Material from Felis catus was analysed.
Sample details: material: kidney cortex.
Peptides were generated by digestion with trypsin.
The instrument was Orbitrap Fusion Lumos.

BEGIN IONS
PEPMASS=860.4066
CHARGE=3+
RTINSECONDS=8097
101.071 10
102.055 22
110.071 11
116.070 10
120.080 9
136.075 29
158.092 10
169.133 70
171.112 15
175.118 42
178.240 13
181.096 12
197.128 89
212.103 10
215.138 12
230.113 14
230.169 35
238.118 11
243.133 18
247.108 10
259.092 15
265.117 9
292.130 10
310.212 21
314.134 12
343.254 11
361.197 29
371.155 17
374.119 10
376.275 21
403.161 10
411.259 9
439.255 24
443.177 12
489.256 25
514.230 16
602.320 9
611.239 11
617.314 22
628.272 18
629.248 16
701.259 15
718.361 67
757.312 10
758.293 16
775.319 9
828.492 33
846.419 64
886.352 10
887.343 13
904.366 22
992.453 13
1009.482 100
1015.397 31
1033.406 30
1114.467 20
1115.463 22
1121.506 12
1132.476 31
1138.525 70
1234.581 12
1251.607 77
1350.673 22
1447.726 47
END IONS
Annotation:
1009.482,y7
197.128,int. VP
1251.607,y9
169.133,int. VP-CO
1138.525,y8
718.361,y5
846.419,y6
1447.726,y11
175.118,y1
1132.476,b10
1015.397,b9-H2O
1033.406,b9
361.197,y2
136.075,Imm-Y
489.256,y3
439.255,int. PVLE
1115.463,b10-H2O isotope
102.055,Imm-E
1350.673,y10
904.366,b8
617.314,y4
310.212,int. PVL
1114.467,b10-H2O
243.133,int. LE
628.272,b6-H2O
371.155,int. GPTD
758.293,b7-NH3
514.230,b5-NH3
629.248,b6-NH3
259.092,int. EE
701.259,int. PTDEEE
230.113,int. QT
887.343,b8-NH3
992.453,y7-NH3
1234.581,y9-NH3
1121.506,y8-NH3
215.138,int. LE-CO
443.177,int. PTDE
314.134,int. PTD
212.103,int. QT-H2O
757.312,b7-H2O
292.130,int. YQ
101.071,a1
158.092,y1-NH3
886.352,b8-H2O
374.119,int. DEE
120.080,Imm-F
602.320,int. PVLEY
775.319,b7
Best candidate: QFGPTDEEEVPVLEYQTQQWR (99%)
Chemical formula: C115H167N29O39
Calculated mass: 2578.1976 Da
Mass error: +0.1 ppm
Bond coverage: 14 of 20
Organism: Felis catus
Observed mass: 2578.198 Da
Residues the ladder does not order: Q1-E7